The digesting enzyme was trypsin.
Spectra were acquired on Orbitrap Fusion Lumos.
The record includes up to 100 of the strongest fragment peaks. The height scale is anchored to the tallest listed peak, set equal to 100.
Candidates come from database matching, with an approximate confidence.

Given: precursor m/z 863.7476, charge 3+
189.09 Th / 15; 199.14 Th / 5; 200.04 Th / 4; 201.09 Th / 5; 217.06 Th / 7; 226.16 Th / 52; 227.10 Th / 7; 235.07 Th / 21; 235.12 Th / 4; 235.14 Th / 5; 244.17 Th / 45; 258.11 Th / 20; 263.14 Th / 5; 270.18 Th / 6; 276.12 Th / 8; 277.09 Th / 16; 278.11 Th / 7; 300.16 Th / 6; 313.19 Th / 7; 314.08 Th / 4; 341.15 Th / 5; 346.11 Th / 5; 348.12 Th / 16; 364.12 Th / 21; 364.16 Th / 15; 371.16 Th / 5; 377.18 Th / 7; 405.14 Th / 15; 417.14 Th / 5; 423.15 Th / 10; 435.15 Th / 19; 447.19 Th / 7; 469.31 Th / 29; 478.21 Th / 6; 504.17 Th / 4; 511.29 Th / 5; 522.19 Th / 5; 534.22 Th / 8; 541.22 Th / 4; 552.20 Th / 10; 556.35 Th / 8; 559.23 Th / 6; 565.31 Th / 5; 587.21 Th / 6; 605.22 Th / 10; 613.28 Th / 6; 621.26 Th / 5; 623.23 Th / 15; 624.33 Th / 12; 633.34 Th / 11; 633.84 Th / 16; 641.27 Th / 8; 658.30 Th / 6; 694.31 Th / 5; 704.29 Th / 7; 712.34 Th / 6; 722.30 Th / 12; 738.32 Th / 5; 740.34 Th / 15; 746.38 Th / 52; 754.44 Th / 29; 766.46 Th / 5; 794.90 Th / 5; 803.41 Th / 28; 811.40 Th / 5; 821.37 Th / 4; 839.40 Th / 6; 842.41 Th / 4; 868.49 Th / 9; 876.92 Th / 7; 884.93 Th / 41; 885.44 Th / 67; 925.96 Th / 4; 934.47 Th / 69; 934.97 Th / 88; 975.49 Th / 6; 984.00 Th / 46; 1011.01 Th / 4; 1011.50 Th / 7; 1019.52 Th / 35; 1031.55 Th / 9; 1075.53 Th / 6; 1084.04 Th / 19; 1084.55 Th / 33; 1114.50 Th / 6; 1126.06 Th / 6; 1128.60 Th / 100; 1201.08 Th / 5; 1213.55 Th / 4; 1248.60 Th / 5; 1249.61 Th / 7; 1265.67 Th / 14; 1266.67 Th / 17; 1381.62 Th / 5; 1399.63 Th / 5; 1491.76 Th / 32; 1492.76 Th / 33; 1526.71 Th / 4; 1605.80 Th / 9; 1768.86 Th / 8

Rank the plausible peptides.
TSSM(+15.99)EAVVYNPEHPYNPTSPKPK (very strong, 99%)

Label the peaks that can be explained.
189.09 is b2, 199.14 is internal-VV, 201.09 is internal-EA, 217.06 is internal-SM(+15.99)-H2O, 226.16 is y2-H2O, 227.10 is internal-PE, 235.07 is internal-SM(+15.99), 235.12 is internal-HP, 235.14 is internal-VY-CO, 244.17 is y2, 258.11 is b3-H2O, 263.14 is internal-VY, 270.18 is internal-AVV, 276.12 is b3, 277.09 is internal-M(+15.99)E, 278.11 is internal-YN, 300.16 is internal-EAV, 313.19 is internal-SPK, 341.15 is internal-NPE, 346.11 is internal-SM(+15.99)E-H2O, 348.12 is internal-M(+15.99)EA, 364.12 is internal-SM(+15.99)E, 364.16 is internal-PEH, 377.18 is internal-VYN, 405.14 is b4-H2O, 423.15 is b4, 435.15 is internal-SM(+15.99)EA, 447.19 is internal-M(+15.99)EAV, 469.31 is y4, 478.21 is internal-NPEH, 511.29 is internal-PTSPK, 552.20 is b5, 556.35 is y5, 559.23 is b6-CH4SO, 605.22 is b6-H2O, 623.23 is b6, 624.33 is y11-H2O(2+), 633.34 is y11(2+), 633.84 is y11(2+)+i, 658.30 is b7-CH4SO, 694.31 is a7, 704.29 is b7-H2O, 722.30 is b7, 738.32 is internal-PEHPYN, 746.38 is y13(2+), 754.44 is y7, 794.90 is y14-NH3(2+), 803.41 is y14(2+), 821.37 is b8, 842.41 is p-CH4SO(3+), 868.49 is y8, 884.93 is y15(2+), 885.44 is y15(2+)+i, 925.96 is y16-NH3(2+), 934.47 is y16(2+), 934.97 is y16(2+)+i, 975.49 is y17-NH3(2+), 984.00 is y17(2+), 1011.01 is y18-NH3(2+), 1019.52 is y18(2+), 1031.55 is y9, 1075.53 is y19-NH3(2+), 1084.04 is y19(2+), 1084.55 is y19(2+)+i, 1128.60 is y10, 1201.08 is y21(2+), 1213.55 is b22-NH3(2+), 1265.67 is y11, 1266.67 is y11+i, 1491.76 is y13, 1492.76 is y13+i, 1605.80 is y14, 1768.86 is y15

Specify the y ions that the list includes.
y2, y4, y5, y7, y8, y9, y10, y11, y13, y14, y15, y16, y17, y18, y19 and y21.